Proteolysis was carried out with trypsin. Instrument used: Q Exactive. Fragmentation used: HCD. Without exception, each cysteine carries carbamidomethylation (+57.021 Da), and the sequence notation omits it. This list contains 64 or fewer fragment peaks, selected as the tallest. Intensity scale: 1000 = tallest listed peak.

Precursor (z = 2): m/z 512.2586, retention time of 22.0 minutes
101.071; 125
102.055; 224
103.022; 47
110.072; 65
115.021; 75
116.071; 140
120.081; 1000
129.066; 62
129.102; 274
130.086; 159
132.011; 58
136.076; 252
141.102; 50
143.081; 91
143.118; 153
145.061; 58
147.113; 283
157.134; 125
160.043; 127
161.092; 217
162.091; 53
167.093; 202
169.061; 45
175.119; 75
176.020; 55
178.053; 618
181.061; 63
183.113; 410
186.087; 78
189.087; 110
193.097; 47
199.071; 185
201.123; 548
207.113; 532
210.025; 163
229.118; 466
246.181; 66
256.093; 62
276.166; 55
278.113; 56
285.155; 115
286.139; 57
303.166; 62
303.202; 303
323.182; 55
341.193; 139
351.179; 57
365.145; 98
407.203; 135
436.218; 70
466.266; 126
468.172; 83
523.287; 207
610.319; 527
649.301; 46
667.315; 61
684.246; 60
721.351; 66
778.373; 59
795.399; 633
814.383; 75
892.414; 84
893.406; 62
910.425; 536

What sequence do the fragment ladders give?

Precursor m/z = 512.2586, charge = 2+, neutral mass = 1022.503 Da.

Take water plus a proton (19.018) as the start and read the y series from the C-terminus:
y1 147.113: +128.095 = K
y2 246.181: +99.068 = V
y3 303.202: +57.021 = G
y4 466.266: +163.064 = Y
y5 523.287: +57.021 = G
y6 610.319: +87.032 = S
y8 795.399: +185.080 = possibly A + N, or G + Q
y9 910.425: +115.026 = D
Gap between the last y ion and the whole peptide (MH+): 113.08 = L/I

b series read N-terminus first; origin at a proton (1.007):
b2 229.118: +228.111 = possibly D + L/I, or E + V, or M + P
b3 286.139: +57.021 = G

Given the precursor mass, the b ion at 286.139 and the y ion at 610.319 break bonds that are 128.06 apart: Q

The matched peptide is LDGQSGYGVK, calculated mass 1022.503 Da. The ladders do not distinguish L from I.

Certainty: secure
What each peak is: 101.071 Imm-Q | 129.102 y(1)-18 | 130.086 y(1)-17 | 136.076 Imm-Y | 147.113 y(1) | 201.123 a(2) | 229.118 b(2) | 246.181 y(2) | 278.113 int(GYG) | 286.139 b(3) | 303.202 y(3) | 365.145 int(SGYG) | 466.266 y(4) | 523.287 y(5) | 610.319 y(6) | 721.351 y(7)-17 | 778.373 y(8)-17 | 795.399 y(8) | 892.414 y(9)-18 | 893.406 y(9)-17 | 910.425 y(9)